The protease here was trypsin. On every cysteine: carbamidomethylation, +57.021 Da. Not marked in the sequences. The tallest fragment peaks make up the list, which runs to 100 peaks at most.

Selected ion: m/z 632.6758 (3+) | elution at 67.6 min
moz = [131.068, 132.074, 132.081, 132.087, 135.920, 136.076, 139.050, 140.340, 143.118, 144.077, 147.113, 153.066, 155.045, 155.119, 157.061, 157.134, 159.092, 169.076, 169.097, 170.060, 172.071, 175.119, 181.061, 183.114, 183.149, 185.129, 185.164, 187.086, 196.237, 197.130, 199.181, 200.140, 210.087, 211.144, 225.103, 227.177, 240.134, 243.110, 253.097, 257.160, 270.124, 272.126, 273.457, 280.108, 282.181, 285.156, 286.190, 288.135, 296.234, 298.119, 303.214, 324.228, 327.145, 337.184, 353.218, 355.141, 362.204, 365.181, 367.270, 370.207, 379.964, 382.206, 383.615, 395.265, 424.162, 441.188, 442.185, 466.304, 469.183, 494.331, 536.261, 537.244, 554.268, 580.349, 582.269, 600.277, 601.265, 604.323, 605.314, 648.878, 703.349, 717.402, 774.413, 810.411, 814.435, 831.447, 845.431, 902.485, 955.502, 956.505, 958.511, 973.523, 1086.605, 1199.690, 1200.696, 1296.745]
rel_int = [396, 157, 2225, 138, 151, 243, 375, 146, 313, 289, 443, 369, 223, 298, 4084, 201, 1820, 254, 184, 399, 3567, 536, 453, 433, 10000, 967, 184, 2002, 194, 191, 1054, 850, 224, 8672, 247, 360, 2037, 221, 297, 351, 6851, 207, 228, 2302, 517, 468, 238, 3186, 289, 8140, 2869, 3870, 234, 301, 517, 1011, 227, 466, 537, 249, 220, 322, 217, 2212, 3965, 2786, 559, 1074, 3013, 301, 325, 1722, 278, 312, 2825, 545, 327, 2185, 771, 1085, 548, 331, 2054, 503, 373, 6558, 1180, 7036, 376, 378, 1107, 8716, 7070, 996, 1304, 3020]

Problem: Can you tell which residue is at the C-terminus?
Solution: K, that is, lysine.

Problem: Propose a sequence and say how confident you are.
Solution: EWGNIPIIAAGGIWDRK (confidence 99%)

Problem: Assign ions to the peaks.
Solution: 147.113 (y1) | 303.214 (y2) | 604.323 (y4) | 717.402 (y5) | 831.447 (y7) | 902.485 (y8) | 973.523 (y9) | 1086.605 (y10) | 1199.690 (y11) | 1296.745 (y12) | 648.878 (y12++) | 600.277 (b5) | 810.411 (b7) | 286.190 (y2-NH3) | 955.502 (y9-H2O) | 298.119 (b2-H2O) | 355.141 (b3-H2O) | 469.183 (b4-H2O) | 582.269 (b5-H2O) | 288.135 (a2) | 144.077 (internal GN-CO) | 157.134 (internal IA-CO) | 172.071 (internal GN) | 183.149 (internal IP-CO) | 185.129 (internal IA) | 199.181 (internal II-CO) | 211.144 (internal IP) | 227.177 (internal II) | 285.156 (internal GNI) | 324.228 (internal IPI) | 382.206 (internal GNIP) | 395.265 (internal PIIA) | 466.304 (internal PIIAA) | 159.092 (immonium W) | 956.505 (y9-H2O isotope) | 1200.696 (y11 isotope)

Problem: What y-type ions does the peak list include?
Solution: y1, y2, y4, y5, y7, y8, y9, y10, y11 and y12.

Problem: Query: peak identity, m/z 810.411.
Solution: At m/z 810.411: b7, corresponding to the first 7 residues (EWGNIPI), charge 1+.